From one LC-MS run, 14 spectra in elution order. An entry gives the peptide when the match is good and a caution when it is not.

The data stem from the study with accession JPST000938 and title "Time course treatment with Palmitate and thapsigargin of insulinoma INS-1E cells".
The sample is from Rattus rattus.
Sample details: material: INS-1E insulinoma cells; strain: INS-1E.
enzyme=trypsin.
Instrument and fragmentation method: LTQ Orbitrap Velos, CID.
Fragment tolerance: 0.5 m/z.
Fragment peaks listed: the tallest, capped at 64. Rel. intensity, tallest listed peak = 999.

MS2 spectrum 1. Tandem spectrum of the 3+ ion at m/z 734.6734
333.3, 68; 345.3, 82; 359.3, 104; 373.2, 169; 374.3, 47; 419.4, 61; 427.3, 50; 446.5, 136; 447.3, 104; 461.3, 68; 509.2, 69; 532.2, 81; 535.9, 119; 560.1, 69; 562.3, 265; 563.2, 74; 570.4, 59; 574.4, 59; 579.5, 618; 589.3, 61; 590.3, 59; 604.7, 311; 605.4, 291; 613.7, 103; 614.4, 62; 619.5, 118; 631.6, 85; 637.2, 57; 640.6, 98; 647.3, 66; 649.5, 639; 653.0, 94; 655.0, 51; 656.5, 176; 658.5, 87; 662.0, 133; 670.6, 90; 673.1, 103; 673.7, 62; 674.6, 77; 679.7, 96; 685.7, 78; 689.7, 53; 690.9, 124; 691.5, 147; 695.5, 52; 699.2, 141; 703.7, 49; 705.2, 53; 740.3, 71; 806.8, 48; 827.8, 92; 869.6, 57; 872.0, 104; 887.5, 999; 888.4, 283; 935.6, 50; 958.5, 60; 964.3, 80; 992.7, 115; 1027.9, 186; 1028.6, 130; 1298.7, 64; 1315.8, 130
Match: (itraq8)-AADPPAENSSAPEAEQGGAE - 0.90
Explained peaks: 333.3 y4, 419.4 a2, 461.3 y5, 535.9 b8 2+, 562.3 b3, 563.2 b3 M+1, 579.5 b9 2+, 649.5 b11-H2O 2+, 658.5 b11 2+, 887.5 y9, 888.4 y9 M+1, 935.6 b16 2+, 958.5 y10, 992.7 b18 2+, 1027.9 b19 2+, 1298.7 b11-NH3, 1315.8 b11

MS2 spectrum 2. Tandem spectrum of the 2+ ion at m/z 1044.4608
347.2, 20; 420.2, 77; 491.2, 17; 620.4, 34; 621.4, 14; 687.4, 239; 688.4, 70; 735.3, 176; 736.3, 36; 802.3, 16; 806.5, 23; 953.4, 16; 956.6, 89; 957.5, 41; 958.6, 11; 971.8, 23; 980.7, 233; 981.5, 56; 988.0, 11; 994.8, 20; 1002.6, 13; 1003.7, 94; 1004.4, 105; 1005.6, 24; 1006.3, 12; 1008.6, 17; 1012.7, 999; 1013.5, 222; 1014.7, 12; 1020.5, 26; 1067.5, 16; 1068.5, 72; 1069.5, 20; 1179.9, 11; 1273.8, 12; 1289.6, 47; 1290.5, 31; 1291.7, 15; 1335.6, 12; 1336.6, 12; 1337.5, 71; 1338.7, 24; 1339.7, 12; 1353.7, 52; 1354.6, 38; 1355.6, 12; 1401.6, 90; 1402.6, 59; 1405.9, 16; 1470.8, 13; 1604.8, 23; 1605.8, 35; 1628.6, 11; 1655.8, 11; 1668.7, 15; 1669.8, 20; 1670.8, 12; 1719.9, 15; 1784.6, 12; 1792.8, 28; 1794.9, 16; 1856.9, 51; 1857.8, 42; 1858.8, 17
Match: (itraq8)-DAEDAM(ox)DAM(ox)DGAVLDGR - 0.99
Explained peaks: 347.2 y3, 420.2 b1, 620.4 b3, 621.4 b3 M+1, 687.4 y7, 688.4 y7 M+1, 735.3 b4, 736.3 b4 M+1, 806.5 b5, 1020.5 y10, 1068.5 b7, 1069.5 b7 M+1, 1335.6 y13-H2O, 1353.7 y13, 1354.6 y13 M+1, 1401.6 b10, 1402.6 b10 M+1, 1856.9 b15, 1857.8 b15 M+1

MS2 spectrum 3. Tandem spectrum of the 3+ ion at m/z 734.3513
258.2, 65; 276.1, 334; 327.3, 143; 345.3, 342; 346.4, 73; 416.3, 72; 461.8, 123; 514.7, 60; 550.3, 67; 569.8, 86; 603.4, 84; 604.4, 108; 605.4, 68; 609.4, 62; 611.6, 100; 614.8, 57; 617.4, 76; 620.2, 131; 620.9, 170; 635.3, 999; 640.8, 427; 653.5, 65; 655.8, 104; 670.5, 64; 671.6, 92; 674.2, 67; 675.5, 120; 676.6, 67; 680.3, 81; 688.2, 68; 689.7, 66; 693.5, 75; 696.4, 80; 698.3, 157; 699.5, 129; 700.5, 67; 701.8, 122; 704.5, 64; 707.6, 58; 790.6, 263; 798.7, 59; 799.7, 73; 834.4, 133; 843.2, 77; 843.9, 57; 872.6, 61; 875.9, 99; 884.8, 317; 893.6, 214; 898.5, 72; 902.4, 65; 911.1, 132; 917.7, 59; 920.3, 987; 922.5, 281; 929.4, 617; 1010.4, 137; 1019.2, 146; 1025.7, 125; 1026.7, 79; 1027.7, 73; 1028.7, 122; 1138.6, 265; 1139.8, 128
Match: (itraq8)-M(ox)VTEDEITQTESTAPTQ - 0.90
Explained peaks: 276.1 b2 2+, 327.3 y3-H2O, 345.3 y3, 416.3 y4, 604.4 y6, 611.6 b8-H2O 2+, 675.5 b9-H2O 2+, 790.6 b11-H2O 2+, 799.7 b11 2+, 834.4 y8, 843.2 b12 2+, 884.8 b13-H2O 2+, 893.6 b13 2+, 920.3 b14-H2O 2+, 929.4 b14 2+, 1019.2 b16-H2O 2+, 1025.7 b6, 1026.7 b6 M+1, 1138.6 b7, 1139.8 b7 M+1

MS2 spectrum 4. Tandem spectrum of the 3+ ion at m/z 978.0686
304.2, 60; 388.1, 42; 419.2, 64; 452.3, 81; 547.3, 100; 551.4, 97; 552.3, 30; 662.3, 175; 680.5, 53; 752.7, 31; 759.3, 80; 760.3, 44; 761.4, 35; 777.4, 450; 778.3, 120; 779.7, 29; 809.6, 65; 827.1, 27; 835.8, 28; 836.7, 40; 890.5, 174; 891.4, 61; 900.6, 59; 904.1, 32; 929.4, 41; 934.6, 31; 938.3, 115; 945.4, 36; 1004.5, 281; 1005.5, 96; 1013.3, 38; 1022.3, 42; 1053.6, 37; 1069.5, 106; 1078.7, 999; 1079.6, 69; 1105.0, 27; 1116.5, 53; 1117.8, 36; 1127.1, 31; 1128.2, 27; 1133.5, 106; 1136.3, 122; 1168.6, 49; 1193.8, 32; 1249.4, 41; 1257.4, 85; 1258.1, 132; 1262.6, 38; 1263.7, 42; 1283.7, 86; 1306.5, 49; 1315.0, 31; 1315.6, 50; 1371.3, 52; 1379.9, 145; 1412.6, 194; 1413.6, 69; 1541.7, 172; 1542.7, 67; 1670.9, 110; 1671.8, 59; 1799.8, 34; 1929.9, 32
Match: (itraq8)-FVEEEDDDEEEEENLDDQDER - 0.99
Explained peaks: 304.2 y2, 419.2 y3, 452.3 b1, 547.3 y4, 551.4 b2, 552.3 b2 M+1, 662.3 y5, 680.5 b3, 759.3 y6-H2O, 777.4 y6, 778.3 y6 M+1, 809.6 b4, 835.8 b11 2+, 890.5 y7, 900.6 b12 2+, 1004.5 y8, 1005.5 y8 M+1, 1053.6 b6, 1069.5 b15-H2O 2+, 1078.7 b15 2+, 1116.5 y9-NH3, 1133.5 y9, 1136.3 b16 2+, 1168.6 b7, 1193.8 b17 2+, 1257.4 b18 2+, 1262.6 y10, 1283.7 b8, 1379.9 b20 2+, 1412.6 b9, 1413.6 b9 M+1, 1541.7 b10, 1542.7 b10 M+1, 1670.9 b11, 1671.8 b11 M+1, 1799.8 b12

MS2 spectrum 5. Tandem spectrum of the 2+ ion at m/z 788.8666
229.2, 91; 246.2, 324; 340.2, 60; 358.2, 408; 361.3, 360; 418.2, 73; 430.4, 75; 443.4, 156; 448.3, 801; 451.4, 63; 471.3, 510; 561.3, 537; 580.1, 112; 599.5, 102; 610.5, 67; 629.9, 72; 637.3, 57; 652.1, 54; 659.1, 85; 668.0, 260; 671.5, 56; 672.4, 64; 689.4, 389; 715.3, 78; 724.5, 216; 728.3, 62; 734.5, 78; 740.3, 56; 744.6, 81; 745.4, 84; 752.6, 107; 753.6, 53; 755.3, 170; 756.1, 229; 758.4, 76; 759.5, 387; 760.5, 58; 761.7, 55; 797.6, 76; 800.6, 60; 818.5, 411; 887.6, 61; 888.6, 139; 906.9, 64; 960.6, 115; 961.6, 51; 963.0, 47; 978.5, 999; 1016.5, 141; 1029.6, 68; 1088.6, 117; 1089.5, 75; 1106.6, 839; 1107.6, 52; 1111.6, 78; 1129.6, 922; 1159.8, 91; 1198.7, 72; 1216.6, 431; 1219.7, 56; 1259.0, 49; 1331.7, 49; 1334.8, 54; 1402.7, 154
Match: (ac)-SLDIQC(cam)EQLSDAR - 0.99
Explained peaks: 229.2 y2-NH3, 246.2 y2, 340.2 b3-H2O, 358.2 b3, 361.3 y3, 430.4 y4-H2O, 443.4 a4, 448.3 y4, 471.3 b4, 561.3 y5, 599.5 b5, 610.5 y10 2+, 659.1 y11-H2O 2+, 668.0 y11 2+, 671.5 y6-H2O, 672.4 y6-NH3, 689.4 y6, 724.5 y12 2+, 759.5 b6, 760.5 b6 M+1, 800.6 y7-H2O, 818.5 y7, 888.6 b7, 978.5 y8, 1016.5 b8, 1088.6 y9-H2O, 1106.6 y9, 1107.6 y9 M+1, 1111.6 b9-H2O, 1129.6 b9, 1198.7 b10-H2O, 1216.6 b10, 1219.7 y10, 1331.7 b11, 1402.7 b12

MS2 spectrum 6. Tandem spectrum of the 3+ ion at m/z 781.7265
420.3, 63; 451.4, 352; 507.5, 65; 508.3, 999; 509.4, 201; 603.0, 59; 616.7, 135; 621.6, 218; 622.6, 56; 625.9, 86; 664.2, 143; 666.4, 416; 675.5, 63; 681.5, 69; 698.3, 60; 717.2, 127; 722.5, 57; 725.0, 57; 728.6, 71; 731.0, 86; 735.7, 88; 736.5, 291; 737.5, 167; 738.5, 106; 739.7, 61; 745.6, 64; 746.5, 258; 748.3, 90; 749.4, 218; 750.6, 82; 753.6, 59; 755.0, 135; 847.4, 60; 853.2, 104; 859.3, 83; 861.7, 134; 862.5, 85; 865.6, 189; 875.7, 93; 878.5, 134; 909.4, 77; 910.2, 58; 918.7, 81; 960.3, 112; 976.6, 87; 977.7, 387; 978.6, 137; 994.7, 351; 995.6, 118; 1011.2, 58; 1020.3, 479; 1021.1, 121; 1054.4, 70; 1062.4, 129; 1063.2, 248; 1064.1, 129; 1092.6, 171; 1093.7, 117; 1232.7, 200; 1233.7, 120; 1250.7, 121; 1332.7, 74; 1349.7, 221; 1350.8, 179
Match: (itraq8)-DDEVDVDGTVEEDLGK(itraq8) - 0.99
Explained peaks: 420.3 b1, 451.4 y1, 507.5 a2, 508.3 y2, 509.4 y2 M+1, 621.6 y3, 622.6 y3 M+1, 625.9 b9 2+, 664.2 b3, 666.4 b10-H2O 2+, 731.0 b11-H2O 2+, 736.5 y4, 737.5 y4 M+1, 745.6 b4-H2O, 847.4 y5-H2O, 853.2 b13-H2O 2+, 865.6 y5, 878.5 b5, 918.7 b14 2+, 976.6 y6-H2O, 977.7 b6, 978.6 b6 M+1, 994.7 y6, 995.6 y6 M+1, 1092.6 b7, 1250.7 b9, 1349.7 b10, 1350.8 b10 M+1

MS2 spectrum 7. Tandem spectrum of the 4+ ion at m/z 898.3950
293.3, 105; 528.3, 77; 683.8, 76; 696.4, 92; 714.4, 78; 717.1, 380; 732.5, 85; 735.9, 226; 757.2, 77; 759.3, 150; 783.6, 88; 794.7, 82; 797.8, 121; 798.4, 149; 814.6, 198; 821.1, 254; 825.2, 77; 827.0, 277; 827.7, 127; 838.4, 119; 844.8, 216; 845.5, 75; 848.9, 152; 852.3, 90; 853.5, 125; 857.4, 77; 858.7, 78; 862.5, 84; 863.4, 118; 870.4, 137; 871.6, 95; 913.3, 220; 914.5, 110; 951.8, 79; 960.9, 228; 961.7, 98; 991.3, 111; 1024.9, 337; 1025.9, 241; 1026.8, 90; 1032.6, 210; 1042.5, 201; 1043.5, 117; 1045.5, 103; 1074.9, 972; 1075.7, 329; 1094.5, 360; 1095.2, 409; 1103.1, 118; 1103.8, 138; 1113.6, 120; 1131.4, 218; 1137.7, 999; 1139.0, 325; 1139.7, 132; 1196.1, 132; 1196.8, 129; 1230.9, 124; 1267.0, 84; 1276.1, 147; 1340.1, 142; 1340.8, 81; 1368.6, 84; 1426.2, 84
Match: (itraq8)-EDM(ox)AALEK(itraq8)DYEEVGADSAEGDDEGEEY - 0.99
Explained peaks: 696.4 b3, 757.2 b8 2+, 814.6 b9 2+, 838.4 b5, 913.3 y8, 914.5 y8 M+1, 1024.9 b12 2+, 1042.5 y9, 1043.5 y9 M+1, 1074.9 b13 2+, 1103.1 b14 2+, 1113.6 y10, 1139.0 b15 2+, 1196.1 b16 2+

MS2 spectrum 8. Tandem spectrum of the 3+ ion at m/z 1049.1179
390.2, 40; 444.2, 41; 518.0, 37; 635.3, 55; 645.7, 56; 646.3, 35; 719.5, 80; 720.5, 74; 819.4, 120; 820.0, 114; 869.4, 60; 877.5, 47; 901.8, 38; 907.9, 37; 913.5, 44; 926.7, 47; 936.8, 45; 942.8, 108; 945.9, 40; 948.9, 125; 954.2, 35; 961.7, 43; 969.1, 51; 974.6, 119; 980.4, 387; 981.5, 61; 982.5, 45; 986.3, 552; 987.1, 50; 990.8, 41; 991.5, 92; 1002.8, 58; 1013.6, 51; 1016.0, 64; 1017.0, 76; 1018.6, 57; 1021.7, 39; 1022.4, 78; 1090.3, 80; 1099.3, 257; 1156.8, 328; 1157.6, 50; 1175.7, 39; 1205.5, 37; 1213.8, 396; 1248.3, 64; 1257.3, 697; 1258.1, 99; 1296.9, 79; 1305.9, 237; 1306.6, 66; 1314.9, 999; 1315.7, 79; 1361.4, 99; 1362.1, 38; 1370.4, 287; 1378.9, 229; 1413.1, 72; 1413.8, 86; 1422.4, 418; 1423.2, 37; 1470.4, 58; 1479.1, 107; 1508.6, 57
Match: (ac)-M(ox)LSQDSNDDTEDVSLFDAEEETTSRPR - 0.99
Explained peaks: 390.2 b3, 719.5 y12 2+, 819.4 y14 2+, 926.7 y16 2+, 948.9 y25 3+, 986.3 b17 2+ or y26 3+, 1090.3 y19-H2O 2+ or y19-NH3 2+, 1099.3 y19 2+, 1156.8 y20 2+, 1175.7 y10, 1213.8 y21 2+, 1257.3 y22 2+, 1305.9 y23-H2O 2+ or y23-NH3 2+, 1314.9 y23 2+, 1378.9 y24 2+, 1422.4 y25 2+, 1479.1 y26 2+, 1508.6 b13

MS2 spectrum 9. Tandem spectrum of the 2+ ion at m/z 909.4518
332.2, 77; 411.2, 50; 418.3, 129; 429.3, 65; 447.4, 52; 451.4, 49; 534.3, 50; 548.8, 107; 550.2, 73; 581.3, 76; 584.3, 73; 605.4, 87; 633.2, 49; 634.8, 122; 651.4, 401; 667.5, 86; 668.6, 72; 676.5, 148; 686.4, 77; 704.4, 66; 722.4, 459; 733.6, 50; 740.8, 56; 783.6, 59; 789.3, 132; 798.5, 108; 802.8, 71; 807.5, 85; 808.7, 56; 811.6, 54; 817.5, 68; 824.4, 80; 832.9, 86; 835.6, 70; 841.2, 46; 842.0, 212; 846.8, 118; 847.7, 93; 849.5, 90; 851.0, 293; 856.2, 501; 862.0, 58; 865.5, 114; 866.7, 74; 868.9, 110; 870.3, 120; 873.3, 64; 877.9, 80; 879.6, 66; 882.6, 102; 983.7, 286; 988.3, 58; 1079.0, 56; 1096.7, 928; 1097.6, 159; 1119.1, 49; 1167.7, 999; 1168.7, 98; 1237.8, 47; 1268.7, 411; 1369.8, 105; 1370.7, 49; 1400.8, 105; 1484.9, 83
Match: (itraq8)-IYSDEALATTDESV - 0.99
Explained peaks: 418.3 b1, 550.2 y5, 581.3 b2, 651.4 y6, 704.4 y7-H2O, 722.4 y7, 783.6 b4, 817.5 y8-H2O, 835.6 y8, 983.7 b6, 1096.7 b7, 1097.6 b7 M+1, 1167.7 b8, 1168.7 b8 M+1, 1268.7 b9, 1369.8 b10, 1370.7 b10 M+1, 1400.8 y13, 1484.9 b11

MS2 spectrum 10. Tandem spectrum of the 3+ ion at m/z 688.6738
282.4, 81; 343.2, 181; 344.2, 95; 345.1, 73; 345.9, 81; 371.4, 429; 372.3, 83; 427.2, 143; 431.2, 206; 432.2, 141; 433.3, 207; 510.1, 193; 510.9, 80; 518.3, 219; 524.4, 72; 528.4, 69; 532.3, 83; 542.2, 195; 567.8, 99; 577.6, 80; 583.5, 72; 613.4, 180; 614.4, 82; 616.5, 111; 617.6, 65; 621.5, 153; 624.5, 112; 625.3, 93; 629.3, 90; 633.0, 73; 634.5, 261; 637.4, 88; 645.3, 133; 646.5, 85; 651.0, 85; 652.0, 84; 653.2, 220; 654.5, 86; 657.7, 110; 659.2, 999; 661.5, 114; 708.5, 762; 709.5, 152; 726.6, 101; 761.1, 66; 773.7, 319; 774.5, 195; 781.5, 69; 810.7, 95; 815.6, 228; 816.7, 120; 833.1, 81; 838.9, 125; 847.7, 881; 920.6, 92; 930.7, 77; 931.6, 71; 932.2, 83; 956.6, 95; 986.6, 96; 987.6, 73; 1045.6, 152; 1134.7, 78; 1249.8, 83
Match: (itraq8)-SSASAPDVDDPEAFPALA - 0.90
Explained peaks: 371.4 y4, 372.3 y4 M+1, 518.3 y5, 567.8 b9 2+, 616.5 b10-H2O 2+, 637.4 b4, 708.5 b5, 709.5 b5 M+1, 773.7 b13 2+, 815.6 y8, 816.7 y8 M+1, 847.7 b14 2+, 920.6 b7, 930.7 y9, 1045.6 y10, 1134.7 b9, 1249.8 b10

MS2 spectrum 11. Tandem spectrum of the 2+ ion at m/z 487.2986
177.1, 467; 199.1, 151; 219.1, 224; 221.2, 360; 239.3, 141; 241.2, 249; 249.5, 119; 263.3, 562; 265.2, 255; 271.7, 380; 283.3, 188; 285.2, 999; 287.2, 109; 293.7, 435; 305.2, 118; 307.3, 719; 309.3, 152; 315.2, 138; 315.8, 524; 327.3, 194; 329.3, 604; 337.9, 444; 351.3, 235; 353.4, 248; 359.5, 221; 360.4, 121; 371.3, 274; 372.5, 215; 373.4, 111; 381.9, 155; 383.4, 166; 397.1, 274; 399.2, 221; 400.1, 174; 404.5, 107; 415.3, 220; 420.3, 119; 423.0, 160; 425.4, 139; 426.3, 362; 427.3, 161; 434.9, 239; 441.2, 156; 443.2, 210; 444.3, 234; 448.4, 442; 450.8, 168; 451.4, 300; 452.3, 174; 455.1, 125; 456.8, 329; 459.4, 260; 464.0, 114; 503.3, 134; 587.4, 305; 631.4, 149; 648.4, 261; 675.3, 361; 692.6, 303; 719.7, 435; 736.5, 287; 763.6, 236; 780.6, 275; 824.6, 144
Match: unidentified

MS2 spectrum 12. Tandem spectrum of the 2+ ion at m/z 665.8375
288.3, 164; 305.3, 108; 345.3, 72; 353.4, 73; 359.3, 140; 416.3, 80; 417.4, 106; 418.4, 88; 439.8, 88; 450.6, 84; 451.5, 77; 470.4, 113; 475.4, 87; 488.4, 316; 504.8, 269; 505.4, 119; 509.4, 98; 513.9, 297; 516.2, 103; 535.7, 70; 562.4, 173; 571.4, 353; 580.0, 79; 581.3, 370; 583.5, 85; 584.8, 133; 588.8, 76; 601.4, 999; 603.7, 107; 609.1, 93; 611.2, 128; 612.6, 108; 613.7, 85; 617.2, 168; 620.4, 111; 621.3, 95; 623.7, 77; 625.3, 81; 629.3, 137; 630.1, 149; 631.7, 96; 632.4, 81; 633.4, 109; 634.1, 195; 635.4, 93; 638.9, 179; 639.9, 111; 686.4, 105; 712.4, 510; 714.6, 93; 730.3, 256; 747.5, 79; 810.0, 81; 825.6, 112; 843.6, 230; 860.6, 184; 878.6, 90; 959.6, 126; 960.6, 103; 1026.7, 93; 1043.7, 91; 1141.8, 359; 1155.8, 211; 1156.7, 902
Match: (ac)-M(ox)DPNTIIEALR - 0.95
Explained peaks: 288.3 y2, 359.3 y3, 488.4 y4, 513.9 y9 2+, 516.2 b4, 571.4 y10 2+, 601.4 y5, 617.2 b5, 712.4 b6-H2O, 714.6 y6, 730.3 b6, 843.6 b7, 1026.7 y9, 1141.8 y10, 1156.7 b10

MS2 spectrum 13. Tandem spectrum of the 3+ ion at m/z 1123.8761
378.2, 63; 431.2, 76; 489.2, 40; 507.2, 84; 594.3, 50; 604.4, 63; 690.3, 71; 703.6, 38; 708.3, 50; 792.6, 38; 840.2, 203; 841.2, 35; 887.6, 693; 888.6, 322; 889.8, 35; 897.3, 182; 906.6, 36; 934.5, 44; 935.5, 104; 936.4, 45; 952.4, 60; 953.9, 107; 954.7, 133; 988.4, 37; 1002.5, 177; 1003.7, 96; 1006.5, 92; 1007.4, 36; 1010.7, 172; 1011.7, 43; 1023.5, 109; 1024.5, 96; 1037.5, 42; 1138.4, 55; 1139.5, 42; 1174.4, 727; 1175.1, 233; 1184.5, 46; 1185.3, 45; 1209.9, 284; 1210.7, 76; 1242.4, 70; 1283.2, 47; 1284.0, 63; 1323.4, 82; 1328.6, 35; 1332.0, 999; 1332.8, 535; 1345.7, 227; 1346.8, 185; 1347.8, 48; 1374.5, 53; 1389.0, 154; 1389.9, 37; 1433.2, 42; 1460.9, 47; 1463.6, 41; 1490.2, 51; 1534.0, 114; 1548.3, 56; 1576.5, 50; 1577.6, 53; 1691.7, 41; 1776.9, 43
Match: (ac)-SDFDSNPFADPDLNNPFK(itraq8)DPSVTQVTR - 0.99
Explained peaks: 489.2 b4-H2O, 507.2 b4, 594.3 b5, 604.4 y5, 690.3 b6-H2O, 703.6 y6, 708.3 b6, 840.2 y12 2+, 887.6 y8, 888.6 y8 M+1, 897.3 y13 2+, 935.5 b8-NH3, 936.4 b8-NH3 M+1, 952.4 b8, 953.9 y14 2+, 1002.5 y9, 1006.5 b9-NH3, 1007.4 b9-NH3 M+1, 1010.7 y15 2+, 1023.5 b9, 1138.4 b10, 1139.5 b10 M+1, 1174.4 y18 2+, 1184.5 b18 2+, 1209.9 y19 2+, 1242.4 b19 2+, 1283.2 y20 2+, 1332.0 y21 2+, 1389.0 y22 2+, 1463.6 b13, 1577.6 b14, 1691.7 b15

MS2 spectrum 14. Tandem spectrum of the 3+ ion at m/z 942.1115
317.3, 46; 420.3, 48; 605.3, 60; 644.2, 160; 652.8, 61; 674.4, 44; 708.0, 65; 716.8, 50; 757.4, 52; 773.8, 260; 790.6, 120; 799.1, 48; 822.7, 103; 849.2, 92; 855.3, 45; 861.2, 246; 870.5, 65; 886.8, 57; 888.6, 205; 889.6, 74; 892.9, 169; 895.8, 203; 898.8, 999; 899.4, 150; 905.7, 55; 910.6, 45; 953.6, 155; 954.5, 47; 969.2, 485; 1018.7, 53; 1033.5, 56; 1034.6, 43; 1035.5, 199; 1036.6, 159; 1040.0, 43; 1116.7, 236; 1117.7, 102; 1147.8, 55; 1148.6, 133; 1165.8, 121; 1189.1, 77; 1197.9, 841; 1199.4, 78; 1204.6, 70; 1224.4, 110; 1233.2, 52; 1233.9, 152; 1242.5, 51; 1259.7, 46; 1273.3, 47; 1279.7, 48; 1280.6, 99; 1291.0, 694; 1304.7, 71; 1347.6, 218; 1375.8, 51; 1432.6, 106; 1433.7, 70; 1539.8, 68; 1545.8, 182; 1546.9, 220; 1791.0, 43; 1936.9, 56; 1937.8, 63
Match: (itraq8)-DIEQYYSTQIDEM(ox)PM(ox)NVADLI - 0.99
Explained peaks: 420.3 b1, 773.8 b10 2+, 790.6 b4, 870.5 y8-H2O, 888.6 y8, 889.6 y8 M+1, 895.8 b12 2+, 898.8 b20 3+, 953.6 b5, 954.5 b5 M+1, 969.2 b13 2+, 1035.5 y9, 1036.6 y9 M+1, 1116.7 b6, 1117.7 b6 M+1, 1197.9 b17 2+, 1224.4 b18-H2O 2+, 1233.2 b18 2+, 1279.7 y11, 1291.0 b19 2+, 1304.7 b8, 1347.6 b20 2+, 1375.8 y12-NH3, 1432.6 b9, 1433.7 b9 M+1, 1545.8 b10, 1936.9 b13, 1937.8 b13 M+1